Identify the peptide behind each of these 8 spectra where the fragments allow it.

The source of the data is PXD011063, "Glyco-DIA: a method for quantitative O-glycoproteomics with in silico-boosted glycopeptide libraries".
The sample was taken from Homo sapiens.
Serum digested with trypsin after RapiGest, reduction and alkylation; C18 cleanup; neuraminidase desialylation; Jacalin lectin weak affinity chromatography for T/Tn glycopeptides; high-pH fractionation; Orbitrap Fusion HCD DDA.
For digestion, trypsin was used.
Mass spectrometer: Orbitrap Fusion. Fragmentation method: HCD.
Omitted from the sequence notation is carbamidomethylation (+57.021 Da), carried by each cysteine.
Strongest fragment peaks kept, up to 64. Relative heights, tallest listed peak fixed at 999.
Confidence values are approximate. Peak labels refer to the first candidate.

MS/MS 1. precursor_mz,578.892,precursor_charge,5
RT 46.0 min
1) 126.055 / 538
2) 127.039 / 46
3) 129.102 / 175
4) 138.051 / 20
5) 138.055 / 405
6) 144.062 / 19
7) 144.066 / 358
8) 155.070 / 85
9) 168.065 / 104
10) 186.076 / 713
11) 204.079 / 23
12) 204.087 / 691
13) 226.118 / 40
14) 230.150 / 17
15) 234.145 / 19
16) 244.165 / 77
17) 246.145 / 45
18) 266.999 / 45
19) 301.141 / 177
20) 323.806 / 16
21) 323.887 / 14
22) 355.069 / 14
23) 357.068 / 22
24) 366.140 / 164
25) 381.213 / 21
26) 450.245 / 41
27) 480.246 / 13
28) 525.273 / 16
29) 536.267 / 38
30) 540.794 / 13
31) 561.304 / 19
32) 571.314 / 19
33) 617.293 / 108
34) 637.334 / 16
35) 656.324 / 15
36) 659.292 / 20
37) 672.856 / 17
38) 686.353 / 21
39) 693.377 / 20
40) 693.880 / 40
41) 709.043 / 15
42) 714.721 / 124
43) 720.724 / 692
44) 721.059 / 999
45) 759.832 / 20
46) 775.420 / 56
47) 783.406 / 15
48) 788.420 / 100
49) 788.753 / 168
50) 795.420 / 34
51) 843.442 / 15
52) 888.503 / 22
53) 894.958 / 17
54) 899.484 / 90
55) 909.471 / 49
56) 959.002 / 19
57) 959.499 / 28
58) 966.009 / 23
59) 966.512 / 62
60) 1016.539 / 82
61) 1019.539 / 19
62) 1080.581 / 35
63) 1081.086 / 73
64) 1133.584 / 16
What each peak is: y1-H2O (129.102), oxonium HexNAc fragment (138.055), oxonium HexNAc fragment (144.066), oxonium HexNAc-2H2O (168.065), oxonium HexNAc-H2O (186.076), oxonium HexNAc (204.087), b2 (230.150), y2 (244.165), oxonium HexHexNAc (366.140), y10+++ (381.213), y8++ (450.245), Y0++++ (540.794), y10++ (571.314), int. PEETAK (656.324), y12++ (693.377), Y0+++ (720.724), Y0+++ iso1 (721.059), b7 (775.420), Y1+++ (788.420), Y1+++ iso1 (788.753), b8 (888.503), b16++ (894.958), y8 (899.484), y16++ (909.471), b17++ (959.002), b17++ iso1 (959.499), y17++ (966.009), y18++ (1016.539), b9 (1019.539), Y0++ (1080.581), Y0++ iso1 (1081.086), b10 (1133.584)
Call: KTITTTEIMNKPEETAKPK plus O-linked sugar of composition HexNAc2Hex2 (+730.264 Da), site not determined (90%)

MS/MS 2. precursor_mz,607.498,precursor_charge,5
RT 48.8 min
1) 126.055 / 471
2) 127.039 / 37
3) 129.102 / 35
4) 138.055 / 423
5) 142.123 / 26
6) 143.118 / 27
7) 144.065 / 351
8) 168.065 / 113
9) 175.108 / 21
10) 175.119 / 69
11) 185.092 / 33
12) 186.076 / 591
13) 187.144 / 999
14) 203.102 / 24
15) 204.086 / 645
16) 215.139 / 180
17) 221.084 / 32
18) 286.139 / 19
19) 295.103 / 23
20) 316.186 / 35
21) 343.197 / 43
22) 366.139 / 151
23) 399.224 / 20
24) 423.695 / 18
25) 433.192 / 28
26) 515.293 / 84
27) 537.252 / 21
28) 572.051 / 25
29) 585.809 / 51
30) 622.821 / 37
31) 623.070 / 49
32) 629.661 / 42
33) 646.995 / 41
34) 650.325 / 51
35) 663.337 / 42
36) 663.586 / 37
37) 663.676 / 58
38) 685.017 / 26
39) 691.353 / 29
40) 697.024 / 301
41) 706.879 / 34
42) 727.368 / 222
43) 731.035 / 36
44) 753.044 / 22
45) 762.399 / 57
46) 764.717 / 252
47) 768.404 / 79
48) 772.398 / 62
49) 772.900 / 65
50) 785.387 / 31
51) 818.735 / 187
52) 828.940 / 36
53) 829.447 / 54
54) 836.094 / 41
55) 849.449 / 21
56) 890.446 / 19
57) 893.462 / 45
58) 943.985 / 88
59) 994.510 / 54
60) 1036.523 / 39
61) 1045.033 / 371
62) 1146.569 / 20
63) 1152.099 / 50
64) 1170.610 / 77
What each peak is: oxonium HexNAc fragment (138.055), oxonium HexNAc fragment (144.065), oxonium HexNAc-2H2O (168.065), int. TT-CO (175.108), y1 (175.119), int. TT-H2O (185.092), oxonium HexNAc-H2O (186.076), a2 (187.144), int. TT (203.102), oxonium HexNAc (204.086), b2 (215.139), b3 (316.186), oxonium HexHexNAc (366.139), b4-H2O (399.224), int. TTTE (433.192), y4 (515.293), y10++ (585.809), y16+++ (629.661), y17+++ (663.337), y17+++ iso1 (663.676), y18+++ (697.024), y12++ (706.879), Y0+++ (768.404), y13++ (772.398), y13++ iso1 (772.900), y14++ (828.940), y14++ iso1 (829.447), Y1+++ (836.094), y15++ (893.462), y16++ (943.985), y17++ (994.510), y18-NH3++ (1036.523), y18++ (1045.033), Y0++ (1152.099), y10 (1170.610)
Call: TITTTEIMNKPEETAKPKDR and O-linked sugar of composition HexNAc2Hex2 (+730.264 Da), position not fixed by the fragments (90%)

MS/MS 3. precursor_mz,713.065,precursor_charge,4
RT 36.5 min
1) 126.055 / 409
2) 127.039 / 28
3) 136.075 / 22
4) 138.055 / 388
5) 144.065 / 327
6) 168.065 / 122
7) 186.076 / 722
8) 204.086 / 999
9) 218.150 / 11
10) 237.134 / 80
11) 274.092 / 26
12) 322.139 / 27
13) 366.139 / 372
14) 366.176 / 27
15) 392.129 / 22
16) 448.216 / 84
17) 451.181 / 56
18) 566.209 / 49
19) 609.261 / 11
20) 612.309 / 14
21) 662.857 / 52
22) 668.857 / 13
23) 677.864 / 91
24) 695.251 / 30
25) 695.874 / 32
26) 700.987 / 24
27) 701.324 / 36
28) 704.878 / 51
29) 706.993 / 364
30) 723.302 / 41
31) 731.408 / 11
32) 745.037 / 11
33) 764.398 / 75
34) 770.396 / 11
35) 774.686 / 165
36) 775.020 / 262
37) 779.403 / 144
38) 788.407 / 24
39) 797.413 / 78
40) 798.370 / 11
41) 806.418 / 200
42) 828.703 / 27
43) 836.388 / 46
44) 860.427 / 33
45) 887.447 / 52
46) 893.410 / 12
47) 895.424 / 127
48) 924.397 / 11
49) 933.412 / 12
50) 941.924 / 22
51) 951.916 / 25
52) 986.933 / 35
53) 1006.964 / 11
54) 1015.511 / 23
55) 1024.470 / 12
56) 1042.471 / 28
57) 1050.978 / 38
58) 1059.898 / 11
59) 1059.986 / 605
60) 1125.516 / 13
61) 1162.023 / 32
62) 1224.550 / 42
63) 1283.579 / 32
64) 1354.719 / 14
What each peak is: oxonium HexNAc fragment (138.055), oxonium HexNAc fragment (144.065), oxonium HexNAc-2H2O (168.065), oxonium HexNAc-H2O (186.076), oxonium HexNAc (204.086), y2 (218.150), b2 (237.134), oxonium HexHexNAc (366.139), b3 (366.176), y8++ (448.216), b5 (609.261), y5 (612.309), Y0+++ (706.993), b6 (723.302), Y1+++ (774.686), Y1+++ iso1 (775.020), y7 (798.370), b7 (836.388), b8 (893.410), y8 (895.424), y17-NH3++ (933.412), y17++ (941.924), b18++ (986.933), y9 (1024.470), Y0++ (1059.986), y10 (1125.516), b11 (1224.550), y12 (1283.579)
Call: VHENENIGTTEPGEHQEAK plus O-linked sugar of composition HexNAc2Hex2 (+730.264 Da), site not determined (90%)

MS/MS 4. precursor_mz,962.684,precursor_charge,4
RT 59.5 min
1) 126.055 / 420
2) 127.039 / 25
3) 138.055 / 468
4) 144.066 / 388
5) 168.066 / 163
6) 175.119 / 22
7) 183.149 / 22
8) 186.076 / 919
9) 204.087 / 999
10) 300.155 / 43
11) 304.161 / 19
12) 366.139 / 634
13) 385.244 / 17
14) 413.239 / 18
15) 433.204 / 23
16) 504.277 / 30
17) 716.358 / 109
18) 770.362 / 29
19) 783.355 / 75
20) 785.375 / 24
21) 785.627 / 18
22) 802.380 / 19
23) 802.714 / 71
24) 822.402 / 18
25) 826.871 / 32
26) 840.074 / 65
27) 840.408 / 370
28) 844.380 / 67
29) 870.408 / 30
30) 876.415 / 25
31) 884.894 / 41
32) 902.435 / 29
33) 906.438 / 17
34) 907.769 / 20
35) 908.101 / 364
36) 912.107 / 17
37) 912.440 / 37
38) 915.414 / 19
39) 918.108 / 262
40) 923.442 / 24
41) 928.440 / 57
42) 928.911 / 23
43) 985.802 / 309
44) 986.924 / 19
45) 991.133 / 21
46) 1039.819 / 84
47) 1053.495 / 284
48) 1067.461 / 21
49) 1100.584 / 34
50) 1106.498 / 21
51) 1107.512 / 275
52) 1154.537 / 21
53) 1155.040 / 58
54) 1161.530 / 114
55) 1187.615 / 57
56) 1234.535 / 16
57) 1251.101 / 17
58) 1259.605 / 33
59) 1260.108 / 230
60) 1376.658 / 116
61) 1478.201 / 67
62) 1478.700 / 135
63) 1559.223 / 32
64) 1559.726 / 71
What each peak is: oxonium HexNAc fragment (138.055), oxonium HexNAc fragment (144.066), oxonium HexNAc-2H2O (168.066), y1 (175.119), oxonium HexNAc-H2O (186.076), oxonium HexNAc (204.087), b3 (300.155), y2 (304.161), oxonium HexHexNAc (366.139), a4 (385.244), b4 (413.239), y3 (433.204), y14++ (783.355), y15++ (826.871), y7 (844.380), y8 (915.414), Y0+++ (918.108), Y1+++ (985.802), b10 (1100.584), y20++ (1106.498), y21-H2O++ (1161.530), b11 (1187.615), y11 (1234.535), Y0++ (1376.658), Y1++ (1478.201), Y1++ iso1 (1478.700)
Call: IGEIKEETTVSPPHTSMAPAQDEER, carrying O-linked sugar of composition HexNAc3Hex3 (+1095.397 Da) at an undetermined site (90%)

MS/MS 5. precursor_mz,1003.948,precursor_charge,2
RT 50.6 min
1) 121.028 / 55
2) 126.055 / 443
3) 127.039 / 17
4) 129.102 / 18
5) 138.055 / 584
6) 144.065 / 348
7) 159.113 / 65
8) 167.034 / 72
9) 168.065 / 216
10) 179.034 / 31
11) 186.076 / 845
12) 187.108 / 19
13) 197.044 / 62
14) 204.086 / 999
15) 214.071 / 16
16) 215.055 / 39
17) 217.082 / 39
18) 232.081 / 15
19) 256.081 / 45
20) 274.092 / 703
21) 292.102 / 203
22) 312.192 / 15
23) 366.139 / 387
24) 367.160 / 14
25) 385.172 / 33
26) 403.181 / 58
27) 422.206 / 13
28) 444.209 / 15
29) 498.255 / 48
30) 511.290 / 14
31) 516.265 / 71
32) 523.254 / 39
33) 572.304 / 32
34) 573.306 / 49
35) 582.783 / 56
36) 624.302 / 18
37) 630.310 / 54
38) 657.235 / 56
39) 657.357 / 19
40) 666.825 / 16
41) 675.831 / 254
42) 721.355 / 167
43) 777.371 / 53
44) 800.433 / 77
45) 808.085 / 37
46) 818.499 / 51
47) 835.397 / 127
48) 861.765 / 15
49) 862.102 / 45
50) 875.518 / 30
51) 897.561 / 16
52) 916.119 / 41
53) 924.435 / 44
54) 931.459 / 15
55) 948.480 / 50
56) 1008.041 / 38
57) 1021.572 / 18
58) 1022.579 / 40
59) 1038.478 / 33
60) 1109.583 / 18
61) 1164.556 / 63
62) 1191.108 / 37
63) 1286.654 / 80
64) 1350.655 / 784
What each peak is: y1-H2O (129.102), oxonium HexNAc fragment (138.055), oxonium HexNAc fragment (144.065), a2 (159.113), oxonium HexNAc-2H2O (168.065), oxonium HexNAc-H2O (186.076), b2 (187.108), oxonium HexNAc (204.086), int. SE (217.082), oxonium NeuAc-H2O (274.092), oxonium NeuAc (292.102), oxonium HexHexNAc (366.139), b4-H2O (385.172), b4 (403.181), y3 (422.206), int. SEIN (444.209), b5-H2O (498.255), b5 (516.265), y4 (523.254), y10++ (582.783), y5 (624.302), b6 (630.310), oxonium HexHexNAcNeuAc (657.235), y6-CH4SO (657.357), Y0++ (675.831), y6 (721.355), Y1++ (777.371), y7 (835.397), y8-NH3 (931.459), y8 (948.480), y10 (1164.556), Y0 (1350.655)
Call: SVSEINPTTQM(ox)K and O-linked sugar of composition HexNAc1Hex1NeuAc1 (+656.228 Da), position not fixed by the fragments (90%)

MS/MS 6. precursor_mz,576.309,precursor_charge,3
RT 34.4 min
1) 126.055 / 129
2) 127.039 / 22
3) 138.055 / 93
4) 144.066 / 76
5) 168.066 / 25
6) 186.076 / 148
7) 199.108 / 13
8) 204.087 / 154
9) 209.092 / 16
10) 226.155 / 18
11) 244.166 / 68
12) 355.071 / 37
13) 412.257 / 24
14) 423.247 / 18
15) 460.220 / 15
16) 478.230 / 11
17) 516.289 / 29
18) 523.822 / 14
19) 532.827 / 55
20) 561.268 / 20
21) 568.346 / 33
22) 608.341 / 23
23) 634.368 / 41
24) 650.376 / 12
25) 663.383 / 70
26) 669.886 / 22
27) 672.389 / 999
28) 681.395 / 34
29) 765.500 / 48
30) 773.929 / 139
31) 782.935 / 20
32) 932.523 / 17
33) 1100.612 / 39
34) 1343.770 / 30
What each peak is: oxonium HexNAc fragment (138.055), oxonium HexNAc fragment (144.066), oxonium HexNAc-2H2O (168.066), oxonium HexNAc-H2O (186.076), a2 (199.108), oxonium HexNAc (204.087), b2-H2O (209.092), y2-H2O (226.155), y2 (244.166), y4 (412.257), b5-H2O (478.230), y10-H2O++ (523.822), y10++ (532.827), y11++ (568.346), b12++ (608.341), Y0++ (681.395), y7 (765.500), Y1++ (782.935), b9-H2O (932.523), b11-H2O (1100.612)
Call: EPAPTTPKKPAPK, carrying O-linked sugar of composition HexNAc1Hex1 (+365.132 Da) at an undetermined site (90%)

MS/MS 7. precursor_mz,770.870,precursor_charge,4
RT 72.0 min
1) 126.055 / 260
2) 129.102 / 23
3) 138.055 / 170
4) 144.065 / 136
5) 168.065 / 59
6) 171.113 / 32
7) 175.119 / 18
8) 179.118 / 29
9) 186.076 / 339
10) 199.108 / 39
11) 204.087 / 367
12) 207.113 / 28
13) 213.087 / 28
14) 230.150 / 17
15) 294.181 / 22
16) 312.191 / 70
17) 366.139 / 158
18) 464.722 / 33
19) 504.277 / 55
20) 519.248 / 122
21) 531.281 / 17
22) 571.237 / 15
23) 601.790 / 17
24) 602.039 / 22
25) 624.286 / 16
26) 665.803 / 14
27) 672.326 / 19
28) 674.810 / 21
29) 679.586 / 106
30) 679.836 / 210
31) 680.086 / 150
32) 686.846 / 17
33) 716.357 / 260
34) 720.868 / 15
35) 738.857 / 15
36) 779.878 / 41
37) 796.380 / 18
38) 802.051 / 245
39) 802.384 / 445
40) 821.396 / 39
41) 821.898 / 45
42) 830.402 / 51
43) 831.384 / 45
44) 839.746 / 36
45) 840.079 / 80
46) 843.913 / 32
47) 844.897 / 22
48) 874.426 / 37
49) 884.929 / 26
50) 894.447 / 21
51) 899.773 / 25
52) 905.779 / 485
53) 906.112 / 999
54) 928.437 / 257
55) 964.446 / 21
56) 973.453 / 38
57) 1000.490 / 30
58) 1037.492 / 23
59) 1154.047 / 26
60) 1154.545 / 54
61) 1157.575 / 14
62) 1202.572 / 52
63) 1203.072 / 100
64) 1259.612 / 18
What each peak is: none made
Call: unassigned

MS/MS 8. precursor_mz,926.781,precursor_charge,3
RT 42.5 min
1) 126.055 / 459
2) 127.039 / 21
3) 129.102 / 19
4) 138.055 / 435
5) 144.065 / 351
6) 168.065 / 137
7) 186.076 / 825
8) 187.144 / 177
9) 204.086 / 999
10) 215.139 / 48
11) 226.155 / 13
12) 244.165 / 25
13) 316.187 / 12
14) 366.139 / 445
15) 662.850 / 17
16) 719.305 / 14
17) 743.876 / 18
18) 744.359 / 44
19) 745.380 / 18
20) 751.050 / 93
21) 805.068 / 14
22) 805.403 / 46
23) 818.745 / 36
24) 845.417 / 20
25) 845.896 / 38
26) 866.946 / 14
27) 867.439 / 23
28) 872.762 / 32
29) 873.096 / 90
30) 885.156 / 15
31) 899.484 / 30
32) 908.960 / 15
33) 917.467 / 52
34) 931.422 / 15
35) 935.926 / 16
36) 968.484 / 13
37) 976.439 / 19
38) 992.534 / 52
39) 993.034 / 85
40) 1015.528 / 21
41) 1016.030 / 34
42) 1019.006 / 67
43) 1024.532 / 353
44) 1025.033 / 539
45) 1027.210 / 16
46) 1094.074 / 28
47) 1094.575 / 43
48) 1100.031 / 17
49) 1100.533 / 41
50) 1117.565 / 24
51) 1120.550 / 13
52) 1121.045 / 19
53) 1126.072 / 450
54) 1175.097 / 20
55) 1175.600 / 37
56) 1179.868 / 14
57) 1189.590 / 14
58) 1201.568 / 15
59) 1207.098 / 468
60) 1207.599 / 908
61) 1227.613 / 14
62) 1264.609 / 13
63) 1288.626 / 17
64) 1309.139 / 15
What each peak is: none made
Call: no reliable match